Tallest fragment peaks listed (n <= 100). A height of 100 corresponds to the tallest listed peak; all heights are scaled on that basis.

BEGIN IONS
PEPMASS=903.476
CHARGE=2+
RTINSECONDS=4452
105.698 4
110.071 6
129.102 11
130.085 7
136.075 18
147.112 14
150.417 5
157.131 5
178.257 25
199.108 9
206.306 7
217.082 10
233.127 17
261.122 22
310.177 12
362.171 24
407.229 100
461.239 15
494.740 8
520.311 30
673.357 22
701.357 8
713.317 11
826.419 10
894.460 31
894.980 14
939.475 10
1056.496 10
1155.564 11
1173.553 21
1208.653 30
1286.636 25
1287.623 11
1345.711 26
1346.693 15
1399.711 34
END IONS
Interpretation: TPYVHSNSTSVILPYK
Posterior probability: 0.99
Modified residues: none | Chemical formula: C83H128N20O25 | Calculated mass: 1804.9359 Da | Explained intensity: 70% | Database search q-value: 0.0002 | Measured neutral mass: 1804.937 Da | Residues whose order the peaks leave open: T1-P2, S6-V11
Peak assignments: 407.23: y3 | 1399.71: b13 | 520.31: y4 | 1208.65: y11 | 1345.71: y12 | 1286.64: b12 | 362.17: b3 | 261.12: int. PY | 673.36: y12 2+ | 1173.55: b11 | 136.08: immonium Y | 233.13: int. PY-CO | 461.24: b4 | 147.11: y1 | 310.18: y2 | 129.10: y1-H2O | 199.11: b2 | 130.09: y1-NH3 | 110.07: immonium H

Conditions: Sample details: organism: Saccharomyces cerevisiae. The digestion used trypsin. Fragmentation by HCD.